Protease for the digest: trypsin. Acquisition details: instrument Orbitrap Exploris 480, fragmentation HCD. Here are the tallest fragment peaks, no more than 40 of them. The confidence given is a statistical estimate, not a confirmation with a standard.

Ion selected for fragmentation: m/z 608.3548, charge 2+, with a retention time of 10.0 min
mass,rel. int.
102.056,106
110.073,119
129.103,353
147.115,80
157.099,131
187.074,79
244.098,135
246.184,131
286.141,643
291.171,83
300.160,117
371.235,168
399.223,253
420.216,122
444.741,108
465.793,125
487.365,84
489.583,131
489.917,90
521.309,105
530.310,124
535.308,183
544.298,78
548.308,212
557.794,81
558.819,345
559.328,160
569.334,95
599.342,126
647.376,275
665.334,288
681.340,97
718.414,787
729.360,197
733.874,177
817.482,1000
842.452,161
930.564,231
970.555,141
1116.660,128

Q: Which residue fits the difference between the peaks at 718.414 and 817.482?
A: The difference is 99.068, which corresponds to valine (V), residue mass 99.068.

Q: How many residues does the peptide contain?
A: Peptide length = 12 residues.

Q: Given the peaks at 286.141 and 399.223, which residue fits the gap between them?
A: The spacing comes out at 113.082. That corresponds to leucine or isoleucine (L/I), residue mass 113.084.

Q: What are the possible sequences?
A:
- VGEIVAVKEGSK - 99%

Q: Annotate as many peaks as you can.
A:
* 817.482 = y8+
* 718.414 = y7+
* 286.141 = b3+
* 129.103 = a2+
* 558.819 = y11++
* 647.376 = y6+
* 399.223 = b4+
* 930.564 = y9+
* 548.308 = y5+
* 535.308 = b11++
* 371.235 = a4+
* 157.099 = b2+
* 599.342 = prec-H2O++
* 465.793 = y9++
* 530.310 = y10++
* 420.216 = y4+
* 300.160 = int(GEI)
* 102.056 = immonium E
* 521.309 = y10-H2O++
* 569.334 = b6+
* 291.171 = y3+
* 147.115 = y1+
* 187.074 = int(GE)

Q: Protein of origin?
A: Small ribosomal subunit protein uS4 (rpsD, A0A8S0XVB0), residues 142 to 153.

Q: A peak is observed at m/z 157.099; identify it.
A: m/z: 157.099 | Ion: b2+ | Description: the first 2 residues (VG), charge 1+

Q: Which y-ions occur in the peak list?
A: y1, y3, y4, y5, y6, y7, y8, y9, y10 and y11.